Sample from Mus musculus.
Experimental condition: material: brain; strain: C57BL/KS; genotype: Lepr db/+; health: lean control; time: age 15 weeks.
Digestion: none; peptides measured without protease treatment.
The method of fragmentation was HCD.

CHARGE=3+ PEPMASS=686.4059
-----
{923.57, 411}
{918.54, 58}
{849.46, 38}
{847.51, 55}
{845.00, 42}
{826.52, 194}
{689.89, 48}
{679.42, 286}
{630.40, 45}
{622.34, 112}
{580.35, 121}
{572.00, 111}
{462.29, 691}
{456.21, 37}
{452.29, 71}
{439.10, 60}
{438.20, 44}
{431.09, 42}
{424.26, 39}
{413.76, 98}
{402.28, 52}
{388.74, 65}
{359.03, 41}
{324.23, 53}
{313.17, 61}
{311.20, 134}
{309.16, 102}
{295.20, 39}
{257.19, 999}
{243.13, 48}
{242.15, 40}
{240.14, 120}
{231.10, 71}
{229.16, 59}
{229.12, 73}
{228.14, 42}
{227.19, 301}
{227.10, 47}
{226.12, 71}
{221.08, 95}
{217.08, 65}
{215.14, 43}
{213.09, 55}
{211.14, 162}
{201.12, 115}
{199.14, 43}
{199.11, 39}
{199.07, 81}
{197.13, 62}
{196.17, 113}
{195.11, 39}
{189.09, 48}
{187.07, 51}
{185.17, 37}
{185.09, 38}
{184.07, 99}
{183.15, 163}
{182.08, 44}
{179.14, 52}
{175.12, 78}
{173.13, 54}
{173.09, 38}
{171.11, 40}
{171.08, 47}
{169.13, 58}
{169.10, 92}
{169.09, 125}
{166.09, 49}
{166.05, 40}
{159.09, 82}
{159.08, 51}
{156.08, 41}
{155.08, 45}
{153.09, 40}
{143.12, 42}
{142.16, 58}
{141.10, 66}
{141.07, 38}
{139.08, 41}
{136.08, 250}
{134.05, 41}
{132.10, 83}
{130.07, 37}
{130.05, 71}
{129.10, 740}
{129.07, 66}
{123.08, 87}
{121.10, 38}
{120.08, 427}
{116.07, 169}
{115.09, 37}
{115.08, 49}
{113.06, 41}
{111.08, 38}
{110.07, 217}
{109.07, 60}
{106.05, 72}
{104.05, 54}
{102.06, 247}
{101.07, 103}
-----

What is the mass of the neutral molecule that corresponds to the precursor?
A neutral mass of 2056.196 Da follows from (m/z − 1.00728) × 3.

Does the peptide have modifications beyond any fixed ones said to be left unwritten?
Nope.

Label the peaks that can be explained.
- y(1), 175.12
- y(3), 402.28
- y(5), 630.40
- y(7), 826.52
- y(7)++, 413.76
- y(8), 923.57
- y(8)++, 462.29
- y(13)++, 689.89
- b(2), 211.14
- b(3), 324.23
- b(4), 452.29
- b(6), 580.35
- b(7), 679.42
- b(9), 847.51
- b(10), 918.54
- a(2), 183.15
- internal-GAV, 228.14
- internal-PAA, 240.14
- internal-PAASE, 456.21
- imm(Q), 101.07
- imm(E), 102.06

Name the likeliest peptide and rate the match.
1) PLLQGAVPAASEPPVLDVKR (confidence 0.90)

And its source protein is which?
Cytochrome b-c1 complex subunit Rieske, mitochondrial (Uqcrfs1, Q9CR68), residues 28 to 47.

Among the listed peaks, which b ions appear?
b2, b3, b4, b6, b7, b9 and b10.

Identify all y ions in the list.
y1, y3, y5, y7, y8 and y13.

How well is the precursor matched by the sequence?
The calculated m/z is 686.3966, so the error is +13.5 ppm.